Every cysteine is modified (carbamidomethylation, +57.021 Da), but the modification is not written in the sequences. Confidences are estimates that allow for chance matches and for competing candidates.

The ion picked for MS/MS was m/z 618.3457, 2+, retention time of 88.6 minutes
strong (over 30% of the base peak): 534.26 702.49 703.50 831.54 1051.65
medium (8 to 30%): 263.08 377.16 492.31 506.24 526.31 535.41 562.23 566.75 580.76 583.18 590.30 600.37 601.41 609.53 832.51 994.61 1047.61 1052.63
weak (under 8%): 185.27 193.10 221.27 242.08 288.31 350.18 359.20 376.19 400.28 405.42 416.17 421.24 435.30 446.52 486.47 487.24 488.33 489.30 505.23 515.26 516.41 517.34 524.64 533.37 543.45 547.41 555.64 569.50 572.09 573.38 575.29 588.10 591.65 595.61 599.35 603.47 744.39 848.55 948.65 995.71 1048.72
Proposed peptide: ALGYEPLGFLR
Chance of being right: 99%
PTMs: none; Formula: C59H90N14O15; Precursor error: +4.7 ppm; Share of listed intensity explained: 58%; Bond coverage: 8 of 10; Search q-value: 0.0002; Observed mass: 1234.677 Da; Order taken from the database: P6-L7, L10-R11
Interpreted peaks:
b2	185.27
b3	242.08
y2	288.31
b4	405.42
y3	435.30
y4	492.31
y9 2+	526.31
b5	534.26
b5 13C	535.41
y10 2+	583.18
precursor-H2O 2+	609.53
y6	702.49
y6 13C	703.50
b7	744.39
y7	831.54
y7 13C	832.51
b9	948.65
y8	994.61
y8 13C	995.71
y9	1051.65
y9 13C	1052.63

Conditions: Sampled organism(s): Myxococcus xanthus DK 1622. Digestion: trypsin. The mass spectrometer used was LTQ Orbitrap Velos, with CID as the fragmentation method. Fragment tolerance: 0.5 m/z.